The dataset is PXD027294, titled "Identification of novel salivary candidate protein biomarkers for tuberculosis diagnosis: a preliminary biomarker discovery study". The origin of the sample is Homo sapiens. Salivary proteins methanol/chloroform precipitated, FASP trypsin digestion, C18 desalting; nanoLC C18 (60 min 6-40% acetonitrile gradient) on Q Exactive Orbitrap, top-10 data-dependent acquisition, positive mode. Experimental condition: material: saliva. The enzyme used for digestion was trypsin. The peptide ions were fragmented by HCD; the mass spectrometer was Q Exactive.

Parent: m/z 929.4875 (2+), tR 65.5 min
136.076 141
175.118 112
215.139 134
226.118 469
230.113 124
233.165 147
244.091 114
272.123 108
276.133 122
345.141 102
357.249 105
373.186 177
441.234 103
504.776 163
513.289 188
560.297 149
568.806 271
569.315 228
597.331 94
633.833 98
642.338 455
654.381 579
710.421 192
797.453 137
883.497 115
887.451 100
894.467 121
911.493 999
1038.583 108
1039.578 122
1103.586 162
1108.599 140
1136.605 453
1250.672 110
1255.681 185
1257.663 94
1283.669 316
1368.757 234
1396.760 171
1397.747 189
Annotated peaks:
597.33  b_5+
710.42  b_6+
797.45  b_7+
911.49  b_8+
504.78  b_9++
1136.61  b_10+
568.81  b_10++
1283.67  b_11+
642.34  b_11++
1396.76  b_12+
230.11  y_3-H2O+
345.14  y_4-H2O+
894.47  b_8-NH3+
560.30  b_10-NH3++
633.83  b_11-NH3++
883.50  a_8+
1255.68  a_11+
1368.76  a_12+
226.12  int PQ
244.09  int DGA
272.12  int VDG
276.13  int QF
373.19  int PQF
441.23  int PTEL
Peptide matches:
- RPTELLSNPQFIVDGAT: high
Modifications: none; Elemental formula: C82H132N22O27; Theoretical neutral mass: 1856.9632 Da; Matched intensity: 67%; Cleavages seen: 8 of 16; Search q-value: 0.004